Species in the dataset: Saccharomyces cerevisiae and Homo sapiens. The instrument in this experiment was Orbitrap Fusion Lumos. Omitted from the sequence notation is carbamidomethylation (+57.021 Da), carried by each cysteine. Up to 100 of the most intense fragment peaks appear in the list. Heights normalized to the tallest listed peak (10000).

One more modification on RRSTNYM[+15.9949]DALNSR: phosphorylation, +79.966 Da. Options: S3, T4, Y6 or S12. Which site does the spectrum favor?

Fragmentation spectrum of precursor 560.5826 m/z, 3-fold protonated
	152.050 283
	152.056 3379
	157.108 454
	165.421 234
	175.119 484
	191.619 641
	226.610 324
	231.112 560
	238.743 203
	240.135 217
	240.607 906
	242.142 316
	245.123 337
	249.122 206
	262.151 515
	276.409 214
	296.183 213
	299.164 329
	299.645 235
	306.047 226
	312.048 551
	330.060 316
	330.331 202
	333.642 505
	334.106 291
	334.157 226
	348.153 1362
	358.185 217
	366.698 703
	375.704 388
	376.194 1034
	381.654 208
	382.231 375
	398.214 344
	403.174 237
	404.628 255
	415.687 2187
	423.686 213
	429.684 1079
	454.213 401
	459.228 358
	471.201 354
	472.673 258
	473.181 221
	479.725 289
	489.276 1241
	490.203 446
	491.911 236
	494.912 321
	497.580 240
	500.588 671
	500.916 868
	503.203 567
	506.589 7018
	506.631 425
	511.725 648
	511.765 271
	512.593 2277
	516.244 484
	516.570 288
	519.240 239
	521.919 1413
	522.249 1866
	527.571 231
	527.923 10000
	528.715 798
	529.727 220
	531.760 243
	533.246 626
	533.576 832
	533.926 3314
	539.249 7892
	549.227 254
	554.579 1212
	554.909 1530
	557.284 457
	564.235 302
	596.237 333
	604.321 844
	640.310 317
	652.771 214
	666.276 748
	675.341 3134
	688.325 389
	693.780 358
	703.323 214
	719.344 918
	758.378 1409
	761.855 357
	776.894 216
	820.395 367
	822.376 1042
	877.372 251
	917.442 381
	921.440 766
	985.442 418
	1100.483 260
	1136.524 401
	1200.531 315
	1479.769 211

Localization to S3 is in line with b3^2 at 240.607 and y10 at 1200.531; localization to T4 is not. The modification must be on S3, not on Y6, to fit b3^2 at 240.607, b5^2 at 348.153 and y8 at 985.442. The modification must be on S3, not on S12, to fit b5^2 at 348.153, y4 at 489.276 and y6 at 675.341. S3 carries the modification: RRS[+79.9663]TNYM[+15.9949]DALNSR.

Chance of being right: 98%
Fragment matches:
* 527.923 = precursor-H3PO4^3
* 539.249 = precursor-CH4SO^3
* 675.341 = y6
* 554.909 = precursor-NH3^3
* 758.378 = y7-CH4SO
* 348.153 = b5^2
* 489.276 = y4
* 554.579 = precursor-H2O^3
* 429.684 = b6^2
* 822.376 = y7
* 376.194 = y3
* 240.607 = b3^2
* 921.440 = y8-CH4SO
* 511.725 = b8-H3PO4^2
* 191.619 = b3-H3PO4^2
* 503.203 = b7^2
* 262.151 = y2
* 175.119 = y1
* 157.108 = b2^2
* 985.442 = y8
* 454.213 = b7-H3PO4^2
* 1136.524 = y10-CH4SO
* 382.231 = b3-H3PO4
* 245.123 = y2-NH3
* 596.237 = b9^2
* 299.164 = b5-H3PO4^2
* 242.142 = b4-H3PO4^2
* 1200.531 = y10
* 334.106 = internal M[+15.9949]DA
* 358.185 = y3-H2O
* 652.771 = b10^2
* 296.183 = b2-NH3